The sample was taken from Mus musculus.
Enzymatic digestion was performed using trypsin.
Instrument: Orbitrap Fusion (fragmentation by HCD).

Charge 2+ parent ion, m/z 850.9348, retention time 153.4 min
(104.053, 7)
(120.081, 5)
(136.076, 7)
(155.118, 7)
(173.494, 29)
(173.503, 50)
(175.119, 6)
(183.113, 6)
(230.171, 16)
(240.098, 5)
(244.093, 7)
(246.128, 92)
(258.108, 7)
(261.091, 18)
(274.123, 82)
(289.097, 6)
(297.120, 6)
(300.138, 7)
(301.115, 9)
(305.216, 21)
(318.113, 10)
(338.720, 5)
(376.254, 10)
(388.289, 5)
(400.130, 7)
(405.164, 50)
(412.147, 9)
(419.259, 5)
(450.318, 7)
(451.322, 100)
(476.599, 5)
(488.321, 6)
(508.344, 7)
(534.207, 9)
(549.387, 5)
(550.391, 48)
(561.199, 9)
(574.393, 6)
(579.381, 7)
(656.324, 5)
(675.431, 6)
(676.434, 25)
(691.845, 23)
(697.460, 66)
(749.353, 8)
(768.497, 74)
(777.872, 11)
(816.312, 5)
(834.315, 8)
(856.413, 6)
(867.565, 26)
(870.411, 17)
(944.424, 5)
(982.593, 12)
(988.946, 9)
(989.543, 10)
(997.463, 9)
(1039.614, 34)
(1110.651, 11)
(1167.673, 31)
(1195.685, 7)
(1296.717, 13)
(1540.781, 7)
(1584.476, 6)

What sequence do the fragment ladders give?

In neutral form, the 2+ precursor at m/z 850.9348 has a mass of 1699.855 Da.

The y ions, taken from the C-terminus, build up from water plus a proton (19.018):
y1 451.322: +432.304 = K(+304.21)
y2 550.391: +99.069 = V
y3 697.460: +147.069 = F
y4 768.497: +71.037 = A
y5 867.565: +99.068 = V
y6 982.593: +115.028 = D
y7 1039.614: +57.021 = G
y8 1110.651: +71.037 = A
y9 1167.673: +57.022 = G
y10 1296.717: +129.044 = E
From the end of the y ladder to the whole peptide (MH+): 404.15 = a gap that this step does not resolve

b series (read from the N-terminus; start 1.007, a proton):
b2 274.123: +273.116 = possibly C(+57.02) + L/I, or S + W (order not shown)
b3 405.164: +131.041 = M
b4 534.207: +129.043 = E
b ion 834.315: +300.108 = possibly H + Y, or N + W (order not shown)

Together the steps give [273.116 Da]MEGAGDVAFVK[TMTpro], with each open stretch written as its mass.

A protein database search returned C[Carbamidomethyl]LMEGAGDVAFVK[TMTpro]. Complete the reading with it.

273.116 = C[Carbamidomethyl]L (calculated 273.115)
The peptide's calculated mass is 1699.860 Da.

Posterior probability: 0.99
What each peak is:
* 451.322 = y1
* 246.128 = a2
* 274.123 = b2
* 768.497 = y4
* 697.460 = y3
* 405.164 = b3
* 550.391 = y2
* 1039.614 = y7
* 1167.673 = y9
* 867.565 = y5
* 305.216 = intact tag
* 261.091 = internal ME
* 1296.717 = y10
* 982.593 = y6
* 1110.651 = y8
* 318.113 = internal MEG
* 301.115 = internal GAGD
* 534.207 = b4
* 834.315 = b8
* 244.093 = internal AGD
* 258.108 = internal EGA
* 104.053 = imm. M
* 240.098 = internal EGA-H2O
* 816.312 = b8-H2O
* 120.081 = imm. F